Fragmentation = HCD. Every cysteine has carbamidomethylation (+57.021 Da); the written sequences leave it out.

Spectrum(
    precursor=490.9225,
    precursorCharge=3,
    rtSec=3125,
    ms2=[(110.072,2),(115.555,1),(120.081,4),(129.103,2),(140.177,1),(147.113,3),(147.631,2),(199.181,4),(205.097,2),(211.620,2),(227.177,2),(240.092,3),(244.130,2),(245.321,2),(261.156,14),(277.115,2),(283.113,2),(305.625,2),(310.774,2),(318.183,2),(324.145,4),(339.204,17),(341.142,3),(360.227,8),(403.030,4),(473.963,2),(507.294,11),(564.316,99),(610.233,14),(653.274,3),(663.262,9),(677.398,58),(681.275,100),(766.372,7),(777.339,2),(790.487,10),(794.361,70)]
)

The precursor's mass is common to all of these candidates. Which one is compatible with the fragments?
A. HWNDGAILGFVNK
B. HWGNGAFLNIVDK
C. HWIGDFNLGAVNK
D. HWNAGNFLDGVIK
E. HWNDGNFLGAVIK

A fits best. The counts of b and y ions that match are 15 for A, 2 for B, 4 for C, 2 for D and 5 for E.

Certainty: secure, 99%
Assignments: [(147.113, "y1"), (261.156, "y2"), (360.227, "y3"), (507.294, "y4"), (564.316, "y5"), (677.398, "y6"), (339.204, "y6++"), (790.487, "y7"), (324.145, "b2"), (277.115, "b4++"), (610.233, "b5"), (305.625, "b5++"), (681.275, "b6"), (341.142, "b6++"), (794.361, "b7"), (129.103, "y1-H2O"), (244.130, "y2-NH3"), (663.262, "b6-H2O"), (777.339, "b7-NH3"), (199.181, "int. IL-CO"), (205.097, "int. GF"), (227.177, "int. IL"), (318.183, "int. LGF"), (110.072, "Imm-H"), (120.081, "Imm-F")]